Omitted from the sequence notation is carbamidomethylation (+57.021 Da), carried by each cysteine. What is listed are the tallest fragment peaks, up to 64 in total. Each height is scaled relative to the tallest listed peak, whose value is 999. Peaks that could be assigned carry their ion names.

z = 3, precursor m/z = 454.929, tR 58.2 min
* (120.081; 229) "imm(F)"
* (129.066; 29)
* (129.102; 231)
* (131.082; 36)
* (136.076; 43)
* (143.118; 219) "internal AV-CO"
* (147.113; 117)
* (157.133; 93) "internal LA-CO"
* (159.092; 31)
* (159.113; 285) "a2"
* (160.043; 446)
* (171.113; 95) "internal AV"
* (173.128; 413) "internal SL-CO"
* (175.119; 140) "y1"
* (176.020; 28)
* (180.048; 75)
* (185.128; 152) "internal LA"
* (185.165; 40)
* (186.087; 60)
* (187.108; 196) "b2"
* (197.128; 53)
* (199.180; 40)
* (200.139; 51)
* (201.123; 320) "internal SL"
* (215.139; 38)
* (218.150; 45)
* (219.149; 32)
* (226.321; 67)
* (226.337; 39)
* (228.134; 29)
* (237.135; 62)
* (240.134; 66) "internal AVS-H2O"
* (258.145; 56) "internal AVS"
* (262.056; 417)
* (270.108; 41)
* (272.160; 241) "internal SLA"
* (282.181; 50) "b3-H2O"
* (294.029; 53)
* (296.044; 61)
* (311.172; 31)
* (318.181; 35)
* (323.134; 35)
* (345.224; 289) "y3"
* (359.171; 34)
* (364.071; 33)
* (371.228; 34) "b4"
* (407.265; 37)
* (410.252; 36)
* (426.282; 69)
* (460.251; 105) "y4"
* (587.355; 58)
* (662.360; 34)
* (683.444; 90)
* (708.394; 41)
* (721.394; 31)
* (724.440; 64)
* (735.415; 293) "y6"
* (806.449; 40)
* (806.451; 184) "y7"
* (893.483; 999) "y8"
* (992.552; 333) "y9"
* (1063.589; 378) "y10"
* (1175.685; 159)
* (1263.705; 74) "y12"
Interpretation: VSLAVSAFKDGLR
Est. probability: 0.99
Elemental formula: C61H103N17O18; Share of listed intensity explained: 64%; Cleavages seen: 10 of 12; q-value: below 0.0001; Species: Rattus norvegicus; Observed mass: 1361.765 Da; Order not shown by the fragments: F8-K9, G11-L12

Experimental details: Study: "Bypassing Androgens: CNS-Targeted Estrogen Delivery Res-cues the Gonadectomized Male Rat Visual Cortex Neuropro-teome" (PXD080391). The sample was prepared from Rattus norvegicus. Sample details: strain: Brown Norway; material: visual cortex. Proteins were subjected to digestion with trypsin. Instrument of acquisition: Orbitrap Exploris 480.